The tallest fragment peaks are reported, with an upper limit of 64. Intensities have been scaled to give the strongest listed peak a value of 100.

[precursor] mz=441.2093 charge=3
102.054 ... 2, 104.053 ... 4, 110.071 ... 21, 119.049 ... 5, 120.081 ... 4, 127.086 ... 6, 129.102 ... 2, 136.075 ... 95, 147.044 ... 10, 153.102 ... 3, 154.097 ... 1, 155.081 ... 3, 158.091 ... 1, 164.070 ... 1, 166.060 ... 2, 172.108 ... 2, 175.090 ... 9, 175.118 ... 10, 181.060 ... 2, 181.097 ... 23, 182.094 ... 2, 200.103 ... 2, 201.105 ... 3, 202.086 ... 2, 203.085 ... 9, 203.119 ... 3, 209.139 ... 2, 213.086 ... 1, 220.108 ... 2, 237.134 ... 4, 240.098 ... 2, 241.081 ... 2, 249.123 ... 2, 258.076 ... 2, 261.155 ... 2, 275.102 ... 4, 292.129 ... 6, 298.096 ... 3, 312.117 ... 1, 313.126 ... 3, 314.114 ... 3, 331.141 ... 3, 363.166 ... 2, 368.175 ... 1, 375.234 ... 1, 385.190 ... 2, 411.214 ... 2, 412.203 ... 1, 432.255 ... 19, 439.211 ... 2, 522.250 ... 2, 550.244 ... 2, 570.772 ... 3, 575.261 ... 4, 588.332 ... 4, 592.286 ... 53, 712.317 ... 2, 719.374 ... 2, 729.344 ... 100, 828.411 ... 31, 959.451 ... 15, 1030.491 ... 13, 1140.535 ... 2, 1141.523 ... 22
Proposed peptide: YQAMVHC[Carbamidomethyl]GSIR
Posterior probability: 0.99
Not ruled out: nothing close
Calculated mass: 1320.6067 Da
Mass error: -0.5 ppm
Explained intensity: 80%
Bonds covered: 8 of 10
Observed mass: 1320.606 Da
Ions assigned: 175.118 [y1], 375.234 [y3], 432.255 [y4], 592.286 [y5], 729.344 [y6], 828.411 [y7], 959.451 [y8], 1030.491 [y9], 292.129 [b2], 363.166 [b3], 158.091 [y1-NH3], 1140.535 [y10-H2O], 1141.523 [y10-NH3], 570.772 [y10-H2O(2+)], 275.102 [b2-NH3], 575.261 [b5-H2O], 712.317 [b6-H2O], 172.108 [internal-QA-CO], 175.090 [internal-AM-CO], 200.103 [internal-QA], 203.085 [internal-AM], 209.139 [internal-VH-CO], 237.134 [internal-VH], 298.096 [internal-HC[Carbamidomethyl]], 331.141 [internal-QAM], 368.175 [internal-MVH], 439.211 [internal-AMVH], 104.053 [immonium M], 110.071 [immonium H], 136.075 [immonium Y]

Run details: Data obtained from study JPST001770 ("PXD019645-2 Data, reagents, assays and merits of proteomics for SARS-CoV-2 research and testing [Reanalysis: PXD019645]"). The peptides come from proteins digested with trypsin. Mass spectrometer used: Orbitrap Fusion Lumos.